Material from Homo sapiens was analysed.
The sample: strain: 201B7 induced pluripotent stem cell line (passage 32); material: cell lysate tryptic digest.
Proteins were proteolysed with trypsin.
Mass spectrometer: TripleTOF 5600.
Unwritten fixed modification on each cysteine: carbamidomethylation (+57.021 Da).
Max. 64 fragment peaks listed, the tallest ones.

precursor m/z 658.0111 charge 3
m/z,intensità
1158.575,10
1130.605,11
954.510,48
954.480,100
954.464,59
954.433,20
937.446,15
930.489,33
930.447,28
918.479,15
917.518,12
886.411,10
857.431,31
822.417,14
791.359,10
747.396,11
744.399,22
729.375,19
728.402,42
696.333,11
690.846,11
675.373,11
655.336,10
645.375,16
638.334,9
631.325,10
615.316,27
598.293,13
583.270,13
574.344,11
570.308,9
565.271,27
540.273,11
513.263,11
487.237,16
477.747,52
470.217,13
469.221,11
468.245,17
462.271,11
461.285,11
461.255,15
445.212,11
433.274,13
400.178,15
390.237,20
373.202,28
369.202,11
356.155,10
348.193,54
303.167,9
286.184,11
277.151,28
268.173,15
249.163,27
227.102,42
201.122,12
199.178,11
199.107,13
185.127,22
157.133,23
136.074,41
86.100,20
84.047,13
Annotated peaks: y3 = 373.202; y5 = 615.316; y6 = 728.402; y7 = 857.431; y8 = 954.480; y8^2 = 477.747; b2 = 185.127; b3 = 348.193; b4 = 461.285; b9 = 917.518; y4-17 = 470.217; y5-17 = 598.293; y8-17 = 937.446; y13-18^2 = 690.846; y14-18^2 = 747.396; a2 = 157.133; int(LYL) = 390.237; int(PELQ) = 468.245; Y immonium = 136.074
Interpretation: ALYLIATNGTPELQNPEK
Match probability: 99%
Elemental formula: C88H142N22O29; Theoretical neutral mass: 1971.0313 Da; Error: -10.0 ppm; Cleavages seen: 9 of 17; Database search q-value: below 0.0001; Observed mass: 1971.011 Da